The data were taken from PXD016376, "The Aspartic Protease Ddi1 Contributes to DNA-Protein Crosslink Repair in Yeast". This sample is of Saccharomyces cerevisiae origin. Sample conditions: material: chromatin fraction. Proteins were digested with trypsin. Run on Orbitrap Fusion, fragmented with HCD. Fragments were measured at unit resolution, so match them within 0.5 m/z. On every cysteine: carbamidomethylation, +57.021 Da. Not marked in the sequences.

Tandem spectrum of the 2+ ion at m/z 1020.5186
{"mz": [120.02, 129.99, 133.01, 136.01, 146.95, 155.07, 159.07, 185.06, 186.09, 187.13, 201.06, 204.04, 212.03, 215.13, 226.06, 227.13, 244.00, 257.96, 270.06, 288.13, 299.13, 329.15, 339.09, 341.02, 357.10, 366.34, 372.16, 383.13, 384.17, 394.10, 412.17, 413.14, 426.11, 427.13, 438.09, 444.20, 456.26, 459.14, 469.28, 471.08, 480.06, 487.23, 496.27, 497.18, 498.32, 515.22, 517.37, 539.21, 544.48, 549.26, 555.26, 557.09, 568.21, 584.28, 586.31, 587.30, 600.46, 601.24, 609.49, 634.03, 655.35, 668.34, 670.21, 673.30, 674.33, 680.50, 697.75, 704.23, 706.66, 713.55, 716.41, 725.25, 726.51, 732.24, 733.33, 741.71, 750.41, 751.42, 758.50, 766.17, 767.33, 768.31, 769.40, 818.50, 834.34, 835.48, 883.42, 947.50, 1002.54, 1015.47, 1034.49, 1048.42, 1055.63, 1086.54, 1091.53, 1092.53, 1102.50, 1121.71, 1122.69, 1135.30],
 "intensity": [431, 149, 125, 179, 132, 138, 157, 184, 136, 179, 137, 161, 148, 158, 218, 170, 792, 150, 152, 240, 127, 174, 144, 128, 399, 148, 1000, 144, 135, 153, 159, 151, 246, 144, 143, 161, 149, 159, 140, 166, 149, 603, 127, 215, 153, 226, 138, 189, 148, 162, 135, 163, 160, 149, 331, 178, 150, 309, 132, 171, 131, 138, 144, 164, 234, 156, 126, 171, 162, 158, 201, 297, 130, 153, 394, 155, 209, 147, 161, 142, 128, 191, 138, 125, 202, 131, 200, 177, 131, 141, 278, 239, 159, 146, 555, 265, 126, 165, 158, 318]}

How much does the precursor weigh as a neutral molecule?
Subtract 1.00728 from the m/z and multiply the result by 2: 2039.023 Da.

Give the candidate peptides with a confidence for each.
#1 DQISAASLYGSLTFVDPQK | 99%

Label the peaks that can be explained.
146.95 [y1] | 372.16 [y3] | 487.23 [y4] | 586.31 [y5] | 733.33 [y6] | 834.34 [y7] | 947.50 [y8] | 1034.49 [y9] | 1091.53 [y10] | 244.00 [b2] | 357.10 [b3] | 444.20 [b4] | 515.22 [b5] | 673.30 [b7] | 129.99 [y1-NH3] | 226.06 [b2-H2O] | 339.09 [b3-H2O] | 426.11 [b4-H2O] | 497.18 [b5-H2O] | 655.35 [b7-H2O] | 768.31 [b8-H2O] | 329.15 [a3] | 568.21 [b6-H2O or y5-H2O] | 120.02 [imm F] | 136.01 [imm Y] | 835.48 [y7 13C] | 1092.53 [y10 13C]